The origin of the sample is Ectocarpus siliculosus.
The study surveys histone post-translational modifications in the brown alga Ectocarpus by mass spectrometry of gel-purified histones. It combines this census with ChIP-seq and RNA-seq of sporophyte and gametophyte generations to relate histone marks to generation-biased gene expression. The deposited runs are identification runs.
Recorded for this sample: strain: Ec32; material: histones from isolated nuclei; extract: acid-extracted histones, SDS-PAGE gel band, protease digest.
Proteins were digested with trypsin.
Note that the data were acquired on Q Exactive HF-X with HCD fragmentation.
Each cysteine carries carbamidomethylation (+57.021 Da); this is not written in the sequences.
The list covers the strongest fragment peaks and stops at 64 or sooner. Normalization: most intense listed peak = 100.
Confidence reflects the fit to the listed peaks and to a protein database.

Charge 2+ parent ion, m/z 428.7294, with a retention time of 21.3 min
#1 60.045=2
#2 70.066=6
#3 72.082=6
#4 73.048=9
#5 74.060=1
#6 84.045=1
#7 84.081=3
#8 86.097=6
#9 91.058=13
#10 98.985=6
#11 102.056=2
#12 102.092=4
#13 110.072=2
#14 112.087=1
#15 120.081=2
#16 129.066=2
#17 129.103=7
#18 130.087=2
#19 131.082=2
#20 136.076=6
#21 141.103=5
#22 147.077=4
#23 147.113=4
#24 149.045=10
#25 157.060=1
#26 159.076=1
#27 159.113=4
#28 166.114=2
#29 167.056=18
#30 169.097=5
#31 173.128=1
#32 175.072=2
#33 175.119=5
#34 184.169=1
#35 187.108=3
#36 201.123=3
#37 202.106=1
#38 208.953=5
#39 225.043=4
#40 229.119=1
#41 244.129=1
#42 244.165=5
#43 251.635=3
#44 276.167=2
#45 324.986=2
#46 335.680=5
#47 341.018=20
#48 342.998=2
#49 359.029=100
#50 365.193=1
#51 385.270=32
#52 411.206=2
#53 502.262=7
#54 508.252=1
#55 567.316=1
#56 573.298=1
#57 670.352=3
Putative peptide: VSPAPETR [0.90]
Mods: none
Elemental formula: C36H61N11O13
Precursor error: -0.9 ppm
Bonds covered: 5 of 7
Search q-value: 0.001
Marked peaks:
- 60.05: S immonium
- 70.07: P immonium
- 72.08: V immonium
- 74.06: T immonium
- 84.05: E-H2O immonium
- 102.06: E immonium
- 112.09: R-NH3 immonium
- 159.11: a2
- 169.10: b2-H2O
- 175.12: y1
- 187.11: b2
- 251.64: y4^2
- 276.17: y2
- 335.68: y6^2
- 502.26: y4
- 573.30: y5
- 670.35: y6